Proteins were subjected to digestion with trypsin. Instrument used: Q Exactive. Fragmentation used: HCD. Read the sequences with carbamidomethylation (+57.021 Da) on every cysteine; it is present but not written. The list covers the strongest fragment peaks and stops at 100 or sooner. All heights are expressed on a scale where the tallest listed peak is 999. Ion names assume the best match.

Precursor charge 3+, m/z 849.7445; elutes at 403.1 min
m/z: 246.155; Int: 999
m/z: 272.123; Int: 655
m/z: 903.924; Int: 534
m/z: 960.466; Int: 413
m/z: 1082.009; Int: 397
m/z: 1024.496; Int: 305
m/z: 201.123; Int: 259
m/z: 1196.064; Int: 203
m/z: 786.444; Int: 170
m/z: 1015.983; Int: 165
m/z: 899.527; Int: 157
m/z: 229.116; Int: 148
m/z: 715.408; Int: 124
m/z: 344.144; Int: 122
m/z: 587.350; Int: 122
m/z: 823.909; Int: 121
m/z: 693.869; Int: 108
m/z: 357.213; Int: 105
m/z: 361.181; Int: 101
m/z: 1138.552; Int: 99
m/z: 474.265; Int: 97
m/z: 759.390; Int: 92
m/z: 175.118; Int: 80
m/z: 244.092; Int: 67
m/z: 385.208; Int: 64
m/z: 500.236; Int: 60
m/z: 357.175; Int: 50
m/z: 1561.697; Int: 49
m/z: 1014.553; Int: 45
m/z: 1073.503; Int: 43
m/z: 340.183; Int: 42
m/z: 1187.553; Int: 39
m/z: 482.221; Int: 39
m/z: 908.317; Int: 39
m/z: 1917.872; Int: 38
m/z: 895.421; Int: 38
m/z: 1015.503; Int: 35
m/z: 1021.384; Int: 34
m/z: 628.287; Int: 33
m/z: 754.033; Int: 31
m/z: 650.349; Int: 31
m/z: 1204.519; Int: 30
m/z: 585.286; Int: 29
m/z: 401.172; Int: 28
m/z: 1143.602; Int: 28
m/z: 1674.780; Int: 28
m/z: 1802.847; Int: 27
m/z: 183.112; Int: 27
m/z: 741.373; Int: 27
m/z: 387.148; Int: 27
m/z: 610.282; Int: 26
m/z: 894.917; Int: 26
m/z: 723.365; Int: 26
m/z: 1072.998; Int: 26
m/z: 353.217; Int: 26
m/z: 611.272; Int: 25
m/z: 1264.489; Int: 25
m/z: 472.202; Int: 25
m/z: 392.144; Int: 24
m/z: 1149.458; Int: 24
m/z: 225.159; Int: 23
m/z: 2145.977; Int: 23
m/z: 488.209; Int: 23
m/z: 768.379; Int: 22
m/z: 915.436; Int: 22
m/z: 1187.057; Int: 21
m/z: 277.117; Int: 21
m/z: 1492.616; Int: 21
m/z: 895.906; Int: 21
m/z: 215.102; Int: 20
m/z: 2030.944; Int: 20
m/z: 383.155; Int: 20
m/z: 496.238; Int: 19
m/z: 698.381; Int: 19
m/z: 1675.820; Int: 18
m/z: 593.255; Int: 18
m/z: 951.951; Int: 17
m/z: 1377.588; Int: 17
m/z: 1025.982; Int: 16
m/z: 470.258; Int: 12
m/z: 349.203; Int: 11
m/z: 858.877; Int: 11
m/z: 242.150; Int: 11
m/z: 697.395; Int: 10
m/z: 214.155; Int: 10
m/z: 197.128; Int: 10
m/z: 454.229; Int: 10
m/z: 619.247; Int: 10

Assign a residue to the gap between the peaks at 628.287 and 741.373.
The residue mass of leucine or isoleucine (L/I) is 113.084, which matches the gap of 113.086.

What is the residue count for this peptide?
It has 22 residues.

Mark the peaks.
y1	175.118
y2	246.155
y3	361.181
y4	474.265
y5	587.350
y6	715.408
y7	786.444
y8	899.527
y9	1014.553
y10	1143.602
y11²⁺	650.349
y12²⁺	693.869
y13²⁺	759.390
y14²⁺	823.909
y15²⁺	903.924
y16²⁺	960.466
y17²⁺	1024.496
y18²⁺	1082.009
y19²⁺	1138.552
y20²⁺	1196.064
b3	272.123
b4	385.208
b5	500.236
b6	628.287
b7	741.373
b21²⁺	1187.057
y6-H2O	697.395
y6-NH3	698.381
y6-H2O²⁺	349.203
y15-H2O²⁺	894.917
y16-NH3²⁺	951.951
y17-NH3	2030.944
y17-NH3²⁺	1015.983
y18-NH3	2145.977
y18-H2O²⁺	1072.998
y18-NH3²⁺	1073.503
y20-NH3²⁺	1187.553
b5-H2O	482.221
b6-H2O	610.282
b6-NH3	611.272
b7-H2O	723.365
a4	357.213
DL-CO internal	201.123
QL-CO internal	214.155
VD internal	215.102
DL internal	229.116
QL internal	242.150
DQ internal	244.092
DLD internal	344.144
LDQ internal	357.175
LDQL internal	470.258
DLDQ internal	472.202
SRED internal	488.209
y15-H2O²⁺ M+1	895.421

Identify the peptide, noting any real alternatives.
GVDLDQLCEMSREDLAQLLDAR (0.99)